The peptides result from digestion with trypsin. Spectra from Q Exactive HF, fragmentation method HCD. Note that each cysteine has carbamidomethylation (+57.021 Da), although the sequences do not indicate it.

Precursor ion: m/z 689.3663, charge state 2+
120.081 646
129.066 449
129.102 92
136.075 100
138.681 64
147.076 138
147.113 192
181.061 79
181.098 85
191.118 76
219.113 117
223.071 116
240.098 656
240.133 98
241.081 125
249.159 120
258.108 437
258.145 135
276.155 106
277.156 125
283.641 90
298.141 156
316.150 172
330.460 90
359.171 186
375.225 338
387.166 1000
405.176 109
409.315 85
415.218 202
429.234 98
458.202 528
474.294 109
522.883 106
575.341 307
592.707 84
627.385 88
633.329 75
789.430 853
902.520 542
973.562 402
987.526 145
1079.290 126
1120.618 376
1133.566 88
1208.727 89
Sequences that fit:
* EQFAIVDTVVEK (confidence 99%)
Molecular formula: C62H100N14O21; Calculated monoisotopic mass: 1376.7187 Da; Cleavages seen: 9 of 11; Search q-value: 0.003; Precursor neutral mass: 1376.718 Da
Fragment matches:
120.081 646 Imm-F
129.066 449 ?
129.102 92 y1-H2O
136.075 100 ?
138.681 64 ?
147.076 138 ?
147.113 192 y1
181.061 79 ?
181.098 85 ?
191.118 76 FA-CO internal
219.113 117 FA internal
223.071 116 ?
240.098 656 b2-H2O
240.133 98 ?
241.081 125 b2-NH3
249.159 120 ?
258.108 437 b2
258.145 135 y2-H2O
276.155 106 y2
277.156 125 ?
283.641 90 ?
298.141 156 VDT-H2O internal
316.150 172 VDT internal
330.460 90 ?
359.171 186 ?
375.225 338 y3
387.166 1000 b3-H2O
405.176 109 b3
409.315 85 ?
415.218 202 VDTV internal
429.234 98 IVDT internal
458.202 528 b4-H2O
474.294 109 y4
522.883 106 ?
575.341 307 y5
592.707 84 ?
627.385 88 ?
633.329 75 ?
789.430 853 y7
902.520 542 y8
973.562 402 y9
987.526 145 ?
1079.290 126 ?
1120.618 376 y10
1133.566 88 ?
1208.727 89 ?